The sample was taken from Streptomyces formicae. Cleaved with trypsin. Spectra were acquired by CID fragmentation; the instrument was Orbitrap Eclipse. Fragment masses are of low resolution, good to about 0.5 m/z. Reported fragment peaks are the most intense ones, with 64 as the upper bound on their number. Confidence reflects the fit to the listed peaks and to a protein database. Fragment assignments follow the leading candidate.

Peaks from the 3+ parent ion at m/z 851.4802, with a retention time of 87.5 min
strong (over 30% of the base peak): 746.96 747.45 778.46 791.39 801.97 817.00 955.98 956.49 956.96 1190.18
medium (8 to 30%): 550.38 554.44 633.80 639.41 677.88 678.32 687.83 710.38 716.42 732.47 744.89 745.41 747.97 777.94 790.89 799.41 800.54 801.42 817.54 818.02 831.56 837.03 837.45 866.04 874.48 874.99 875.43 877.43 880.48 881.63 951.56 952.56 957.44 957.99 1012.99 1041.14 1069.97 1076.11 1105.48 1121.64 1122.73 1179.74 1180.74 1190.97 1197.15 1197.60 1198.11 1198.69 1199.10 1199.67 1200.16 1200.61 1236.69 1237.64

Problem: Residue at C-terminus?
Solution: That is arginine (R).

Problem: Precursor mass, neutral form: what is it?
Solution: With 1.00728 as the proton mass, (m/z − 1.00728) × 3 = 2551.419 Da.

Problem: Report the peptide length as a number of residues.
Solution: 23 residues in total.

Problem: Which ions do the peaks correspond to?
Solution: 639.41 is y5, 710.38 is y6, 880.48 is y8, 951.56 is y9, 1121.64 is y11, 1236.69 is y12, 877.43 is y17^2, 956.49 is y19^2, 799.41 is b6, 1179.74 is b10, 716.42 is b12^2, 744.89 is b13^2, 801.42 is b14^2, 837.03 is b15^2, 800.54 is b6 iso1, 881.63 is y8 iso1, 952.56 is y9 iso1, 1180.74 is b10 iso1, 1237.64 is y12 iso1

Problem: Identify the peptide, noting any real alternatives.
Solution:
* [TMTpro]-PAPAGTPLGLHDGLAGIAHVLDR (0.99)

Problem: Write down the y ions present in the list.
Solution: y5, y6, y8, y9, y11, y12, y17 and y19.

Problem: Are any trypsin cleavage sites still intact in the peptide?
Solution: None present.

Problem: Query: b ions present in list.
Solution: b6, b10, b12, b13, b14 and b15.

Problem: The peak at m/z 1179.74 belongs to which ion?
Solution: m/z 1179.74, ion b10, the first 10 residues (PAPAGTPLGL), charge 1+.